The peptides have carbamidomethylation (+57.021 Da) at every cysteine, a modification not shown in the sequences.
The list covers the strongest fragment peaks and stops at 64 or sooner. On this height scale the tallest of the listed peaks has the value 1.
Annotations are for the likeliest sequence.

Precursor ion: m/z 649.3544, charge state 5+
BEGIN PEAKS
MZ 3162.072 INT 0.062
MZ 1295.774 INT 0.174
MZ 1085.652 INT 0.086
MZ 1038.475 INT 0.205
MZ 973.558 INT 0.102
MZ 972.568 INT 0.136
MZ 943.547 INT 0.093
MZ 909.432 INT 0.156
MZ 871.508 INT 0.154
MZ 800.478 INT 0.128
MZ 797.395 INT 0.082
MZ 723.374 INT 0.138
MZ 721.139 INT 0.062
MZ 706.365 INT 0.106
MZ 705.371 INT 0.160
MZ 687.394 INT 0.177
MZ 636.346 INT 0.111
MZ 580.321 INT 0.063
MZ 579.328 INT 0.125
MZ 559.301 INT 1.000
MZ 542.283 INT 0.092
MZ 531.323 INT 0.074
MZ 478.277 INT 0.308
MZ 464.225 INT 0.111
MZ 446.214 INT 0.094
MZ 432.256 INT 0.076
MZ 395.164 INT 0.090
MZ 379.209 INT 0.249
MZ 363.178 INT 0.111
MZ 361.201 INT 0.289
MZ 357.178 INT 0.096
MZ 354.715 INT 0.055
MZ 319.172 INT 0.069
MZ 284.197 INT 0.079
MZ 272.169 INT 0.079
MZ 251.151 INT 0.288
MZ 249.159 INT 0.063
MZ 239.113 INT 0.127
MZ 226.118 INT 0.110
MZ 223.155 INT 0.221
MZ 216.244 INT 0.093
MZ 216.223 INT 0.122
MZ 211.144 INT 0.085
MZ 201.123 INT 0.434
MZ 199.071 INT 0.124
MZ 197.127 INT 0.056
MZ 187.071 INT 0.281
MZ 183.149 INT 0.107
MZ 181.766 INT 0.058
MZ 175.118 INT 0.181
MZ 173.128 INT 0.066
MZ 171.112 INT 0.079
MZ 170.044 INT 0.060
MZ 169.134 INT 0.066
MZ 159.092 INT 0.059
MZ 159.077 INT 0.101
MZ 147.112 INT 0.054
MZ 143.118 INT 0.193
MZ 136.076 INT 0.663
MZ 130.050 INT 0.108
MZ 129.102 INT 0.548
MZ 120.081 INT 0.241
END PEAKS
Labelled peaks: 136.076 [imm(Y)]; 143.118 [internal LG-CO]; 159.077 [internal TG]; 171.112 [internal LG]; 173.128 [internal VT-CO]; 175.118 [y1]; 183.149 [internal PL-CO]; 187.071 [internal EG]; 201.123 [internal VT]; 211.144 [internal PL]; 223.155 [a2]; 226.118 [internal PQ]; 239.113 [internal HT]; 251.151 [b2]; 284.197 [internal LGI]; 357.178 [internal GELG]; 361.201 [b3-H2O]; 363.178 [internal PQH]; 379.209 [b3]; 446.214 [b9-H2O++]; 464.225 [internal PQHT]; 478.277 [b4]; 542.283 [y5-NH3]; 559.301 [y5]; 579.328 [b5]; 636.346 [b6]; 687.394 [y6]; 705.371 [b7-H2O]; 706.365 [b7-NH3]; 723.374 [b7]; 800.478 [y7]; 871.508 [y8]; 909.432 [b9]; 972.568 [y9]; 1038.475 [b10]; 1085.652 [y10]; 1295.774 [y12]
Interpretation: HIQVTGSEGELGIYPQHTPLLTAIKPGMVR [99%]
Modified residues: none | Chemical formula: C145H236N40O42S | Calculated monoisotopic mass: 3241.7282 Da | Matched intensity: 74% | Backbone bonds with an ion: 16 of 29 | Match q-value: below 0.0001 | Source protein: ATP synthase epsilon chain (atpC, B4F0E8) | Location: 24-53 | Measured neutral mass: 3241.736 Da

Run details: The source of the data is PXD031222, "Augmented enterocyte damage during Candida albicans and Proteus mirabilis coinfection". The study's record names Candida albicans and Proteus mirabilis HI4320. Sample details: strain: HI4320; medium: KBM cell culture medium; treatment: none (unconditioned medium); time: 5 h. Protein cleavage by trypsin. The mass spectrometer used for acquisition was Q Exactive HF.